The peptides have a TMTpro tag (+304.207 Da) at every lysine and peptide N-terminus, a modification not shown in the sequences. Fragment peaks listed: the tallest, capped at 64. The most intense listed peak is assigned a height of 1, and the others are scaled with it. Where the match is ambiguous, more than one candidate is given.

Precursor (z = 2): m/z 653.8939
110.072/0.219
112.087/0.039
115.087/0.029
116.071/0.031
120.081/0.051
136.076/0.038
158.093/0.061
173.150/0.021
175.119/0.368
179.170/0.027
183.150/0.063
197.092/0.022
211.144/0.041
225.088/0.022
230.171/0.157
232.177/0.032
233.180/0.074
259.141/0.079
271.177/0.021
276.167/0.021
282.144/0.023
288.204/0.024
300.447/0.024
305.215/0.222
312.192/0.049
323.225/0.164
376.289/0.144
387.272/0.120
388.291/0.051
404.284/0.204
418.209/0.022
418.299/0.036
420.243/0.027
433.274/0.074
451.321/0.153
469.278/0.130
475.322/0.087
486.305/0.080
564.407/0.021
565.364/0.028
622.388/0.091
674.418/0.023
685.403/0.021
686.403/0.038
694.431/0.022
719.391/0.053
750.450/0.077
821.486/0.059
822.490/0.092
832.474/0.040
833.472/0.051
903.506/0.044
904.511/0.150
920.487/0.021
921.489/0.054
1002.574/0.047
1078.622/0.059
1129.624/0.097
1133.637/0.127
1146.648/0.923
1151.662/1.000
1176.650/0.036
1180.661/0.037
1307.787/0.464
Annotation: y1 (175.119); cleaved tag (305.215); b1 (404.284); a1 (376.289); y4-NH3 (469.278); b3 (622.388); b2 (475.322); y4 (486.305); y2-NH3 (259.141); b5 (750.450); y1-NH3 (158.093); b6 (821.486); immonium F (120.081); internal PIT (312.192); y9 (903.506); y8 (832.474); immonium R-NH3 (112.087); y2 (276.167); y7 (685.403)
Sequences that fit:
1. VAFAGAPITR | 99%
Mods: only the fixed ones; Matched intensity: 28%; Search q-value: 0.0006; Source protein: Filamin-C (FLNC, Q14315); Location: 452-461; Neutral mass: 1305.773 Da; Order not fixed by the main ion series: A4-G5, P7-I8

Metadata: The sample under study is from Homo sapiens. Heart tissue reduced/alkylated (TCEP, chloroacetamide), SP3 Lys-C/trypsin digestion, TiO2 then Fe-NTA phosphopeptide enrichment, TMTpro labelling, high-pH reversed-phase fractionation into 12 fractions, nanoLC C18 on Q Exactive HF-X, DDA top15 HCD. The protease here was trypsin. Analysis was carried out on Q Exactive HF-X. Multiply charged fragments may be listed at their singly charged m/z, since the data were charge-deconvoluted.